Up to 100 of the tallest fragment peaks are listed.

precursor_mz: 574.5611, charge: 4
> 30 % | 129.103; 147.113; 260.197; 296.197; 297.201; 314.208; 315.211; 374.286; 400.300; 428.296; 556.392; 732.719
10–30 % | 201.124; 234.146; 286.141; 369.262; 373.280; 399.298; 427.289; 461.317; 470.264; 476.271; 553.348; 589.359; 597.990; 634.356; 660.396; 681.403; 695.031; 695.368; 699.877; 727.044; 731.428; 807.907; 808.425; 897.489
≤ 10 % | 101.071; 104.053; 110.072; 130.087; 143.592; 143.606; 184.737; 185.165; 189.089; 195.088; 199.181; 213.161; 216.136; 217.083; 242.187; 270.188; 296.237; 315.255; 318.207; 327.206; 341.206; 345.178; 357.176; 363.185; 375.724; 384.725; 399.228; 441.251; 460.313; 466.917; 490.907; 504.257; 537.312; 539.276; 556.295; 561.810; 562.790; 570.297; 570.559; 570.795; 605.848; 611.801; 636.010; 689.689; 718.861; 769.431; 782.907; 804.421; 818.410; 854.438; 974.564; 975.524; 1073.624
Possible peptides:
1. VLRPSQSEMGHVDKAALLESK: high
PTMs: none; Monoisotopic mass: 2294.2053 Da; Mass error: +4.4 ppm; Backbone bonds with an ion: 19 of 20; Source protein: Glutamyl-tRNA(Gln) amidotransferase subunit E (gatE, Q6LXT2); Position in protein: 46-66; Organism: Methanococcus maripaludis
Peak annotations: {"101.071": "Imm-Q", "104.053": "Imm-M", "110.072": "Imm-H", "129.103": "y1-18", "130.087": "y1-17", "147.113": "y1", "185.165": "a2", "213.161": "b2", "216.136": "y2-18", "234.146": "y2", "341.206": "b6^2+", "345.178": "y3-18", "363.185": "y3", "369.262": "b3", "384.725": "b7^2+", "466.917": "y13^3+", "476.271": "y4", "537.312": "y10^2+", "553.348": "b5", "570.297": "parent-17^4+", "589.359": "y5", "605.848": "y11^2+", "611.801": "b11^2+", "634.356": "y12^2+", "660.396": "y6", "681.403": "b6", "695.031": "y19^3+", "695.368": "y19^3+ M+1", "699.877": "y13^2+", "718.861": "b13^2+", "731.428": "y7", "732.719": "y20^3+", "782.907": "b14^2+", "807.907": "y15^2+", "818.410": "b15^2+", "897.489": "b8", "974.564": "y9", "1073.624": "y10"}

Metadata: The study's record names Nitratidesulfovibrio vulgaris str. Hildenborough and Methanococcus maripaludis S2. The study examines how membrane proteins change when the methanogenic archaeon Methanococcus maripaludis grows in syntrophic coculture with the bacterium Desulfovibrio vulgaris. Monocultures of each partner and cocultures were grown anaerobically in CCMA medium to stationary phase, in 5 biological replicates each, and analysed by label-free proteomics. Sample conditions: treatment: monoculture; material: whole cells; medium: CCMA medium, anaerobic, 37 °C; time: stationary phase. The protease used was trypsin. Run on Orbitrap Exploris 480, fragmented with HCD.